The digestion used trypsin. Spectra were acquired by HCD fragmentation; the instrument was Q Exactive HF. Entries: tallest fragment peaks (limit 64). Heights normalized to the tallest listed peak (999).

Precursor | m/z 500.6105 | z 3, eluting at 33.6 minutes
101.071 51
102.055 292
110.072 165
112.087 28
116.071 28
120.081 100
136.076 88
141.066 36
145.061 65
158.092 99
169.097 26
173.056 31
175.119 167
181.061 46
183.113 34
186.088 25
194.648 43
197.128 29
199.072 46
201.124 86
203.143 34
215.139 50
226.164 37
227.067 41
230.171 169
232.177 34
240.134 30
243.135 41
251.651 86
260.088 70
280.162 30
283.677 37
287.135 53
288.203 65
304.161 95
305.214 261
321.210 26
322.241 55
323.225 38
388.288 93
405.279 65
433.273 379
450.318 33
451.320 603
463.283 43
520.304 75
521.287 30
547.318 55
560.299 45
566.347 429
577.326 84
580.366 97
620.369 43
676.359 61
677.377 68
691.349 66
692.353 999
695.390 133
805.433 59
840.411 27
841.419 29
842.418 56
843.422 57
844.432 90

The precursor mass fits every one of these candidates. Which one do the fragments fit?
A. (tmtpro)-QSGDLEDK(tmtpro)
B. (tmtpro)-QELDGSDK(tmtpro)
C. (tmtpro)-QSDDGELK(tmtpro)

Option: A; peptide: (tmtpro)-QSGDLEDK(tmtpro). The b and y ions that match come to 10 for A, 5 for B and 4 for C.

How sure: high
Marked peaks: y1 +K(tmtpro) at 451.320, y1 2+ at 226.164, y2 +D at 566.347, y2 2+ at 283.677, y3 +E at 695.390, b1 +(tmtpro)-Q at 433.273, b2 +S at 520.304, b3 +G at 577.326, b4 +D at 692.353, b5 +L at 805.433, y3-H2O at 677.377, b3-NH3 at 560.299, a1 at 405.279, internal-SG at 145.061, internal-GD at 173.056, internal-LE-CO at 215.139, internal-LE at 243.135, internal-SGD at 260.088, Q immonium at 101.071, E immonium at 102.055, cleaved tag at 305.214